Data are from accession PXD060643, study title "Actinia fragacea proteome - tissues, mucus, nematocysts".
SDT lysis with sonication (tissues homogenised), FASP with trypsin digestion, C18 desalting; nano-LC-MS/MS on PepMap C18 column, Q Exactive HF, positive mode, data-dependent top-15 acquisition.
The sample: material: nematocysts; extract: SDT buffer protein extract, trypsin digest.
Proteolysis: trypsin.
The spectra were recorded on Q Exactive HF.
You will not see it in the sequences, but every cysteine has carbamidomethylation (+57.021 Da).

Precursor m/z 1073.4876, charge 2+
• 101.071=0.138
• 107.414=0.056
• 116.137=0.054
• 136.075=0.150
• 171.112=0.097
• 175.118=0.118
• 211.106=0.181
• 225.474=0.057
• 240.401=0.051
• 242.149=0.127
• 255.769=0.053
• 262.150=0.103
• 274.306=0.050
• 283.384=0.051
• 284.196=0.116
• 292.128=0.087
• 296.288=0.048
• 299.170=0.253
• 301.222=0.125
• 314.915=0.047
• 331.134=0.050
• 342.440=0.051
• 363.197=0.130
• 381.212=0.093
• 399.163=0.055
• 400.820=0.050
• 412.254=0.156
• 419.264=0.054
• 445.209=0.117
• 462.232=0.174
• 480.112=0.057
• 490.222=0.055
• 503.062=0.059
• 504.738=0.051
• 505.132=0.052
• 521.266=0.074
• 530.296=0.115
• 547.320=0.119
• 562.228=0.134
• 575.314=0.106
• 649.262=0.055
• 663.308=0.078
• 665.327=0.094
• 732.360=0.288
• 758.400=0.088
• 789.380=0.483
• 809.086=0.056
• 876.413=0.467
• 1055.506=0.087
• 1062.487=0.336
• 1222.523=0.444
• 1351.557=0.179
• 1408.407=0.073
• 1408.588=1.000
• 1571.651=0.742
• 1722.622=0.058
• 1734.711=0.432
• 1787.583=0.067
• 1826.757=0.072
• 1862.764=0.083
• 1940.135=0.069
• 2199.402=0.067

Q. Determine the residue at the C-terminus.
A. R, arginine.

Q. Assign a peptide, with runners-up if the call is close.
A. IGLQYYGECWSGPNSATSR
Estimated confidence: confident, 99%

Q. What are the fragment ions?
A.
m/z 1408.59: y13
m/z 1571.65: y14
m/z 789.38: y8
m/z 876.41: y9
m/z 1222.52: y11
m/z 1734.71: y15
m/z 1062.49: y10
m/z 732.36: y7
m/z 299.17: GLQ internal
m/z 1351.56: y12
m/z 462.23: GLQY internal
m/z 412.25: b4
m/z 136.08: Y immonium
m/z 101.07: Q immonium
m/z 363.20: y3
m/z 242.15: LQ internal
m/z 547.32: a5
m/z 175.12: y1
m/z 284.20: b3
m/z 575.31: b5
m/z 262.15: y2
m/z 171.11: b2
m/z 292.13: QY internal
m/z 1862.76: y16
m/z 521.27: y5